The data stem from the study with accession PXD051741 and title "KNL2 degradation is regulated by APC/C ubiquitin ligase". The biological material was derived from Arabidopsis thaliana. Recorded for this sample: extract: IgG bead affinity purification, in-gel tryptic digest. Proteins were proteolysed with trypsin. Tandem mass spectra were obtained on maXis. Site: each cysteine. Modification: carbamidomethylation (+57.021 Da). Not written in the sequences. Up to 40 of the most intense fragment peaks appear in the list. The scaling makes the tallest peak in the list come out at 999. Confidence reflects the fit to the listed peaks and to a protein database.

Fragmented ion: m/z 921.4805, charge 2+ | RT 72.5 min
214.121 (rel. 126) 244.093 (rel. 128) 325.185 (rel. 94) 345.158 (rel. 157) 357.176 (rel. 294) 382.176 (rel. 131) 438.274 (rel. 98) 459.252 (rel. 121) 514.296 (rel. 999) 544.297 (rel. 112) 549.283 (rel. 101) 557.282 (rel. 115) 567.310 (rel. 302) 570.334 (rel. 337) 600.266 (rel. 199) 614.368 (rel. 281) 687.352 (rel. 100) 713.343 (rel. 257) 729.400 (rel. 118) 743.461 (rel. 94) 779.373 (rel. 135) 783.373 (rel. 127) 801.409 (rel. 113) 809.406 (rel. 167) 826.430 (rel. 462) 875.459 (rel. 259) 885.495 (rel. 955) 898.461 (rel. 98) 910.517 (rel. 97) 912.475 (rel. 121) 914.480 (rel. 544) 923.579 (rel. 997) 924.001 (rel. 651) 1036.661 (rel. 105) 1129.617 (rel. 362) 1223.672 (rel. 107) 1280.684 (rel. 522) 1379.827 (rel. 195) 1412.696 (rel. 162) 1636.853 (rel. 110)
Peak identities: y5 at 570.334, y8 +PAF at 885.495, y10 +LM at 1129.617, b2 +[Acetyl]-SN at 244.093, b3 +I at 357.176, b5 +NE at 600.266, b6 +I at 713.343, b7 +L at 826.430, b7-NH3 at 809.406, prec-H2O++ at 912.475
Best match: [Acetyl]-SNINEILMPAFPGQLR
Match confidence: 35%
Not ruled out: none of these 65%
Precursor neutral mass: 1840.946 Da